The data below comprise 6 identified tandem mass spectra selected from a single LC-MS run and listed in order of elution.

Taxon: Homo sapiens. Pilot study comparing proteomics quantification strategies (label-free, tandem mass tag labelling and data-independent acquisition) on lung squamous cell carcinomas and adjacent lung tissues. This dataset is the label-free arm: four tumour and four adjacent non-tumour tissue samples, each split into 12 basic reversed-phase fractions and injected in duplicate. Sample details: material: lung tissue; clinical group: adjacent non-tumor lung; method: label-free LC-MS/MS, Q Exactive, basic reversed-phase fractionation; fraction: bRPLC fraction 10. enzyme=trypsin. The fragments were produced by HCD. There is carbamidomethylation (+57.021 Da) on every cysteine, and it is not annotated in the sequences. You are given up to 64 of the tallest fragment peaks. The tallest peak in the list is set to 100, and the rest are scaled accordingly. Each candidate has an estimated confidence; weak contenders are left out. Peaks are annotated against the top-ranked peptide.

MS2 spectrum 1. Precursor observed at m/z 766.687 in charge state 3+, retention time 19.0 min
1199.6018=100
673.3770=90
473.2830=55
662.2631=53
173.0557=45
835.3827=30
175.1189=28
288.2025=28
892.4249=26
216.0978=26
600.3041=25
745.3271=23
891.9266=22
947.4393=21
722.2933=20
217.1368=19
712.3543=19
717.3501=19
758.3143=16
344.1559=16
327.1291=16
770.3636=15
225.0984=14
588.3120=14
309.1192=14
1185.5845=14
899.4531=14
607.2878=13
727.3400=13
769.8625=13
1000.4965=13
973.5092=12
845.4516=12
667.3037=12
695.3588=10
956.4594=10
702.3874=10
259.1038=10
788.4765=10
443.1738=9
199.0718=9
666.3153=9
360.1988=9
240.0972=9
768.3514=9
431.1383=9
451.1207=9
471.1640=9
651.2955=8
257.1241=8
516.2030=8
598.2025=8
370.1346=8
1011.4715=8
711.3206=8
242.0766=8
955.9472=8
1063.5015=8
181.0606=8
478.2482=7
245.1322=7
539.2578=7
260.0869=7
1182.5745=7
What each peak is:
y1 +R	175.1189
y3 +GQ	360.1988
y4 +I	473.2830
y5 +D	588.3120
y6 +E	717.3501
y7 +K	845.4516
y8 +Q	973.5092
y10 +PE	1199.6018
y10(2+)	600.3041
y12(2+) +SH	712.3543
y13(2+) +D	769.8625
y14(2+) +M	835.3827
y15(2+) +L	891.9266
y16(2+) +Q	955.9472
y18(2+) +SQ	1063.5015
b1 +(+43.01)-E	173.0557
b2 +S	260.0869
b4 +QQ	516.2030
y8-H2O(2+)	478.2482
y10-NH3	1182.5745
y16-NH3(2+)	947.4393
y17-NH3(2+)	1011.4715
b2-H2O	242.0766
b3-H2O	370.1346
int SQ	216.0978
int LM-CO	217.1368
int SH	225.0984
int LM	245.1322
int QQ	257.1241
int SQQ	344.1559
int MDSH	471.1640
y13(2+) iso1	770.3636
y15(2+) iso1	892.4249
Plausible peptides:
1. (+43.01)-ESQQLMDSHPEQKEDIGQR (99%)
Precursor neutral mass: 2297.039 Da; Residues the ladder does not order: S8-H9, P10-E11, G17-Q18

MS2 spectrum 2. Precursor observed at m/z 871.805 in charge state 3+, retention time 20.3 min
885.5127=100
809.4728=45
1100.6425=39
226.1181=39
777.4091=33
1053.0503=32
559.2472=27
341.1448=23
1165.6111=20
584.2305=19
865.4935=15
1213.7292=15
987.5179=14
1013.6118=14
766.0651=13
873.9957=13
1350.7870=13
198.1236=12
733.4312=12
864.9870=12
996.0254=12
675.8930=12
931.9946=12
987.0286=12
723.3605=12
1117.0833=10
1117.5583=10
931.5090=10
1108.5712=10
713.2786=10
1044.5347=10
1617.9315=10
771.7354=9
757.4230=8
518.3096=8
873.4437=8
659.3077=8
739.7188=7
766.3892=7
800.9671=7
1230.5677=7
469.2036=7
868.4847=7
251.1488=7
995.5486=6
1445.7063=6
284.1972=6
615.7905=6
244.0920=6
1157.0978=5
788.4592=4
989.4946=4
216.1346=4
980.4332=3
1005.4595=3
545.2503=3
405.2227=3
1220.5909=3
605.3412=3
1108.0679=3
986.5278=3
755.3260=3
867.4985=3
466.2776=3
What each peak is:
y7	788.4592
y8 +P	885.5127
y9 +K	1013.6118
y10 +S	1100.6425
y11 +L	1213.7292
y12 +H	1350.7870
y12(2+)	675.8930
y15 +PGL	1617.9315
y15(2+)	809.4728
y16(2+) +E	873.9957
y17(2+) +D	931.5090
y18(2+) +Q	995.5486
y19(2+) +D	1053.0503
y20(2+) +Q	1117.0833
y21(2+) +P	1165.6111
y21(3+)	777.4091
b3 +LGL	284.1972
y8-H2O	867.4985
y8-NH3	868.4847
y15-NH3(2+)	800.9671
y16-H2O(2+)	864.9870
y16-NH3(2+)	865.4935
y18-H2O(2+)	986.5278
y18-NH3(2+)	987.0286
y19-NH3(2+)	1044.5347
y20-H2O(2+)	1108.0679
y20-NH3(2+)	1108.5712
y21-NH3(2+)	1157.0978
int PQ-CO	198.1236
int SK	216.1346
int PQ	226.1181
int QD	244.0920
int LH	251.1488
int PQD	341.1448
int PGLH	405.2227
int HLSK	466.2776
int PQDQ	469.2036
int PGLHL	518.3096
int PQDQD	584.2305
int PGLHLS	605.3412
int PQDQDE	713.2786
Plausible peptides:
1. LGLPQDQDEPGLHLSKPTSSIRPK (99%)
Precursor neutral mass: 2612.393 Da; Residues the ladder does not order: L1-L3, P10-L12, T18-K24

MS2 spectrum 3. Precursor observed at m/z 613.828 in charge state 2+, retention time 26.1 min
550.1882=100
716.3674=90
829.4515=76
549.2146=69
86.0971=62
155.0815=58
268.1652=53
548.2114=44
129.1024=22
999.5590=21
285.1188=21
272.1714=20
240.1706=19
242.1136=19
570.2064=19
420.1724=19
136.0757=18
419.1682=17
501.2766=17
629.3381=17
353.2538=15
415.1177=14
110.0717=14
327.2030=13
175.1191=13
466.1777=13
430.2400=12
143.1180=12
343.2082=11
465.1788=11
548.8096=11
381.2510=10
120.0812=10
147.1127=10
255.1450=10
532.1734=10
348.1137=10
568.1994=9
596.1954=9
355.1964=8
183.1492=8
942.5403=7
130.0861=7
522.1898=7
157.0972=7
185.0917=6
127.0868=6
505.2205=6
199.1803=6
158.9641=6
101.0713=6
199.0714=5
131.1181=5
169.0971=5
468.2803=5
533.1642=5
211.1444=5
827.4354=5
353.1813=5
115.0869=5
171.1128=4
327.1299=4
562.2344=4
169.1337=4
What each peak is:
y1 +R	175.1191
y2 +P	272.1714
y3 +A	343.2082
y4 +S	430.2400
y5 +A	501.2766
y6 +Q	629.3381
y7 +S	716.3674
y8 +I	829.4515
y9 +I	942.5403
y10 +G	999.5590
y11(2+) +P	548.8096
b3 +(+43.01)-SPG	285.1188
y2-NH3	255.1450
int PGI	268.1652
int PGII	381.2510
int PGIIS	468.2803
L/I immonium	86.0971
Q immonium	101.0713
Plausible peptides:
1. (+43.01)-SPGIISQASAPR (99%)
Precursor neutral mass: 1225.641 Da; Residues the ladder does not order: none

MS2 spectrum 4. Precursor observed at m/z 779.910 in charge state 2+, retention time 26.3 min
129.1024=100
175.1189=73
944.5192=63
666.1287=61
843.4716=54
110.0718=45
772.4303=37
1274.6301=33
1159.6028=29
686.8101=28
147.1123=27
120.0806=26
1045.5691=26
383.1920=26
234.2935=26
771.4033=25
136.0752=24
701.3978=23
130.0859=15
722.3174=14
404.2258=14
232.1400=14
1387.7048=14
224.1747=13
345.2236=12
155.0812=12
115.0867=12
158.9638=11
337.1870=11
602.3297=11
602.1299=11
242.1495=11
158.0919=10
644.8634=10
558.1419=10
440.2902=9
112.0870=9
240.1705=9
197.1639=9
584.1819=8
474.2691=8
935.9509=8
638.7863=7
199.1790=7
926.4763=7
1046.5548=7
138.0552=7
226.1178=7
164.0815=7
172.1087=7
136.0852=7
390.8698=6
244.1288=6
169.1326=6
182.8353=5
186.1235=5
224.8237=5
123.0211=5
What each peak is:
y1 +R	175.1189
y2 +G	232.1400
y3 +L	345.2236
y4 +E	474.2691
y5 +Q	602.3297
y6 +V	701.3978
y7 +A	772.4303
y8 +A	843.4716
y9 +T	944.5192
y10 +T	1045.5691
y11 +N	1159.6028
y12 +D	1274.6301
y13 +L	1387.7048
b1 +(+43.01)-K	172.1087
y1-NH3	158.0919
b3-NH3	383.1920
precursor-NH3(2+)	771.4033
int TAA-H2O	226.1178
int AAV	242.1495
int TAA	244.1288
R-NH3 immonium	112.0870
Plausible peptides:
1. (+43.01)-KLDNTTAAVQELGR (99%)
Precursor neutral mass: 1557.805 Da; Residues the ladder does not order: none

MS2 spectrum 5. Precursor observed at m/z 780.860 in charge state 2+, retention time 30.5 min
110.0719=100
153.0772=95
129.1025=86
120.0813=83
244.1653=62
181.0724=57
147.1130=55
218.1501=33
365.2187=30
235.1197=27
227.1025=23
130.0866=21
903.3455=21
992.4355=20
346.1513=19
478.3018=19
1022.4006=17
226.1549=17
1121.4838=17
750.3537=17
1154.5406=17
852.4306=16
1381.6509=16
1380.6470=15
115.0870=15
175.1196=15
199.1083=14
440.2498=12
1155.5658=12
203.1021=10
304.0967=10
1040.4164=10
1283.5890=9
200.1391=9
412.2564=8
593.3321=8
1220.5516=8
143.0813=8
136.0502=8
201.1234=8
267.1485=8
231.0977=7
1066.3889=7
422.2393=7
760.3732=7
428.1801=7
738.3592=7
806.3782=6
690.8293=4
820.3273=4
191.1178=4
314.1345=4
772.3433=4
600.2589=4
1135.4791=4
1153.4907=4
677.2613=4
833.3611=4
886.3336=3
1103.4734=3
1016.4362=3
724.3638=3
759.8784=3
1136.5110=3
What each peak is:
y1 +K	147.1130
y2 +A	218.1501
y3 +F	365.2187
y4 +I	478.3018
y5 +D	593.3321
y6 +M	724.3638
y8 +AG	852.4306
y11 +SNT	1154.5406
y12 +E	1283.5890
y13 +P	1380.6470
y13(2+)	690.8293
b1 +(+43.01)-H	181.0724
y1-H2O	129.1025
y1-NH3	130.0866
y2-H2O	200.1391
y2-NH3	201.1234
b8-NH3	820.3273
b10-NH3	1066.3889
a1	153.0772
precursor-NH3(2+)	772.3433
int PE-CO	199.1083
int PE	227.1025
int GMD	304.0967
int PES	314.1345
int PESN	428.1801
int PESNTA	600.2589
H immonium	110.0719
F immonium	120.0813
y13 iso1	1381.6509
Plausible peptides:
1. (+43.01)-HPESNTAGMDIFAK (99%)
Precursor neutral mass: 1559.705 Da; Residues the ladder does not order: S4-T6, A7-G8

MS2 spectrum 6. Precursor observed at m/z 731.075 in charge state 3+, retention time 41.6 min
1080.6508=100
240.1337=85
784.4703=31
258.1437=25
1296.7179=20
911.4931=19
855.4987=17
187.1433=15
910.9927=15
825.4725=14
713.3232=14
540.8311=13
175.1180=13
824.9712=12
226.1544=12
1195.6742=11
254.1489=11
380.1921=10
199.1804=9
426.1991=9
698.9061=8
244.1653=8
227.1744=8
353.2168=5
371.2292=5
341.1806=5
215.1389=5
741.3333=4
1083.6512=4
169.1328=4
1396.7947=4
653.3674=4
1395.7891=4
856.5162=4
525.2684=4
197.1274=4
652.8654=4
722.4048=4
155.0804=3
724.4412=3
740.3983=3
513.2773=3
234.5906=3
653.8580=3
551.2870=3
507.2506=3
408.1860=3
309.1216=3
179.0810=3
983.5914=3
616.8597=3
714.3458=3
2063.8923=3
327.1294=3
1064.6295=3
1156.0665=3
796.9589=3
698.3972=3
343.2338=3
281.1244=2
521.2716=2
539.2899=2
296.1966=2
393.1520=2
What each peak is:
y1 +R	175.1180
y7	784.4703
y8 +A	855.4987
y9 +K	983.5914
y10 +P	1080.6508
y10(2+)	540.8311
y11 +D	1195.6742
y12 +T	1296.7179
y13 +V	1395.7891
y13(2+)	698.3972
y16(2+) +GPV	824.9712
y18(2+) +GD	910.9927
b2 +(+43.01)-TL	258.1437
b3 +L	371.2292
b2-H2O	240.1337
b3-H2O	353.2168
b5-H2O	525.2684
a3	343.2338
int GP	155.0804
int PV-CO	169.1328
int PV	197.1274
int LL-CO	199.1804
int PK	226.1544
int LL	227.1744
int GPV	254.1489
int PVV	296.1966
int GDGP	327.1294
int DPK	341.1806
y16(2+) iso1	825.4725
y18(2+) iso1	911.4931
y13 iso1	1396.7947
Plausible peptides:
1. (+43.01)-TLLGDGPVVTDPKAPNVVVTR (99%)
Precursor neutral mass: 2190.203 Da; Residues the ladder does not order: T1-L2, G4-D5, G6-V8, P15-T20